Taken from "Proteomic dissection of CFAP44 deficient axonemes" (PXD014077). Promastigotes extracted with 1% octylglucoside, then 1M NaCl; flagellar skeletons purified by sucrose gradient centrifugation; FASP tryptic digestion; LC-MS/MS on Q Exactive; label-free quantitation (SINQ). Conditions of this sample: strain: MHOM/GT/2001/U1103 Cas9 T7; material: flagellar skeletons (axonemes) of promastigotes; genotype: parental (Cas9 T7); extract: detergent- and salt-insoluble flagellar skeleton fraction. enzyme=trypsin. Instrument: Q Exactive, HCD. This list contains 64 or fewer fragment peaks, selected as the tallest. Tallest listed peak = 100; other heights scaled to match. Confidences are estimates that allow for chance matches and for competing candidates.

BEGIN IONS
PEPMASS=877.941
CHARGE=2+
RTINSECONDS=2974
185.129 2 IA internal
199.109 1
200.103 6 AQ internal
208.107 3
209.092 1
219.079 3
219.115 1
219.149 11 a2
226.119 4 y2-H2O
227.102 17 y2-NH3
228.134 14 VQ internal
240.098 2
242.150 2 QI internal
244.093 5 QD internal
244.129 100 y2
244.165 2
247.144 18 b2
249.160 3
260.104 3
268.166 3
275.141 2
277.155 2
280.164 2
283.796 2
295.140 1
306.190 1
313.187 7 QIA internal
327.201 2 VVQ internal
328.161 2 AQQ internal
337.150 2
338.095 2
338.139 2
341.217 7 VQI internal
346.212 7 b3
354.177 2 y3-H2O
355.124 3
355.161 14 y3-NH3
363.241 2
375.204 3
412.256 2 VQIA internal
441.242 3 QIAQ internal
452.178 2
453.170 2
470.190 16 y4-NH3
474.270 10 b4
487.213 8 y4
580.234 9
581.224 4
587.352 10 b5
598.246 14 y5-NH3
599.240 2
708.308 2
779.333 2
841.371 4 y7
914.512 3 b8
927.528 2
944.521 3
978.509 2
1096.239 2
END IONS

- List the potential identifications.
  FVVQIAQQPEQDQPQ
Assignment confidence: 0.99
Runners-up: none

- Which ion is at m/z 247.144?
  m/z 247.144 = b2; the first 2 residues (FV), charge 1+.

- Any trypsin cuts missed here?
  No site was missed.